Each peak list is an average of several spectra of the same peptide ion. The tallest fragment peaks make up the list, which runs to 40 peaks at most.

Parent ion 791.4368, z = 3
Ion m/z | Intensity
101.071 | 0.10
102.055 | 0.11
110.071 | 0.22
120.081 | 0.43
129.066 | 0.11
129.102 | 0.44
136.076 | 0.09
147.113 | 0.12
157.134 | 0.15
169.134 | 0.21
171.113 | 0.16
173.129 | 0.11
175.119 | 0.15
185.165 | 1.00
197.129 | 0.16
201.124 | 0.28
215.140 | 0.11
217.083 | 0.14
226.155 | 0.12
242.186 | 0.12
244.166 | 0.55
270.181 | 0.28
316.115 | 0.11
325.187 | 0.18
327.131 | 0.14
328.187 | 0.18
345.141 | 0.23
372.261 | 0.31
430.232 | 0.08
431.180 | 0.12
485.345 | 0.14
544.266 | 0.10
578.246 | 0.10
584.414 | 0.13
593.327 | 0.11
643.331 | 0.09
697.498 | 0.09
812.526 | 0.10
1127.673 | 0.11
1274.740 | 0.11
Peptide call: VLGATDIEGELFDSLDIVIKPK
Chance of being right: 90%
Modifications: none
Elemental formula: C108H178N24O35
Calculated mass: 2371.2886 Da
Cleavages seen: 10 of 21
Residues whose order the peaks leave open: V1-G3, A4-L11, D13-L15
Peak assignments:
147.113  y1
244.166  y2
372.261  y3
485.345  y4
584.414  y5
697.498  y6
812.526  y7
1127.673  y10
1274.740  y11
270.181  b3
129.102  y1-H2O
226.155  y2-H2O
185.165  a2
242.186  a3
101.071  GA-CO internal
129.066  GA internal
171.113  LG internal
173.129  SL-CO internal
201.124  SL internal
217.083  TD internal
316.115  EGE internal
328.187  DIV internal
345.141  GATD internal
431.180  DSLD internal
102.055  imm E
120.081  imm F

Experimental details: Derived from Escherichia coli. Method used for fragmentation: HCD.